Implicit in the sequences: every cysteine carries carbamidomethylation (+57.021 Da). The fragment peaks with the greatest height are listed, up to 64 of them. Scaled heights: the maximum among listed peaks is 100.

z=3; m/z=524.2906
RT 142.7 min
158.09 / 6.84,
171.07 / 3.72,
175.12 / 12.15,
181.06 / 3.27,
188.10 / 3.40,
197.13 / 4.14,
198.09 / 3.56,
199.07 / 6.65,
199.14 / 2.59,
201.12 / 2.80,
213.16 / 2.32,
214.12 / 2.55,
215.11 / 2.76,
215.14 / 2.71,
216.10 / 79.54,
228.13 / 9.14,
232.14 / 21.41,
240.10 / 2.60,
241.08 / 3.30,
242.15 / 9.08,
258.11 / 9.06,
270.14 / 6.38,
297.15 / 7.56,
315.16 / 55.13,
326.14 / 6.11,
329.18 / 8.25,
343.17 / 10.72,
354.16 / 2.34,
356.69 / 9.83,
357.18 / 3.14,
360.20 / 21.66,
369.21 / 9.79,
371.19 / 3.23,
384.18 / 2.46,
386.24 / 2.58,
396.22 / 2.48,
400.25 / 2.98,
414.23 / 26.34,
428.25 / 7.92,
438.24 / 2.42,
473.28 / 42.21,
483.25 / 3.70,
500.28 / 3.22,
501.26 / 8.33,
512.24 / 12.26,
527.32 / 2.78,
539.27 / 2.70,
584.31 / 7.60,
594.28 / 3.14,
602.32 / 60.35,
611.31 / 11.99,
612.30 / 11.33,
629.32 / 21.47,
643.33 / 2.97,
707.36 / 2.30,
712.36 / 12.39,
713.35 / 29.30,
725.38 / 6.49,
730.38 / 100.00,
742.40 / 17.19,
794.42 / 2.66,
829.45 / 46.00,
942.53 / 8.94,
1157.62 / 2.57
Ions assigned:
- 175.12: y1
- 232.14: y2
- 360.20: y3
- 473.28: y4
- 602.32: y5
- 730.38: y6
- 829.45: y7
- 942.53: y8
- 1157.62: y10
- 216.10: b2
- 315.16: b3
- 414.23: b4
- 501.26: b5
- 629.32: b6
- 742.40: b7
- 158.09: y1-NH3
- 215.11: y2-NH3
- 343.17: y3-NH3
- 584.31: y5-H2O
- 713.35: y6-NH3
- 356.69: y6-H2O²⁺
- 357.18: y6-NH3²⁺
- 198.09: b2-H2O
- 199.07: b2-NH3
- 297.15: b3-H2O
- 396.22: b4-H2O
- 483.25: b5-H2O
- 611.31: b6-H2O
- 725.38: b7-NH3
- 188.10: a2
- 386.24: a4
- 199.14: internal VV
- 213.16: internal IV
- 214.12: internal NV
- 228.13: internal VQ
- 240.10: internal QE-H2O
- 242.15: internal QI
- 258.11: internal QE
- 329.18: internal SQI
- 371.19: internal QEL
- 428.25: internal VSQI
Candidate: TNVVSQIVQELQGR
Confidence: 99%
Competing matches: none
Elemental formula: C66H115N21O23
Mass error: +1.6 ppm

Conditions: Digestion protease: trypsin. Instrument and fragmentation method: Q Exactive, HCD.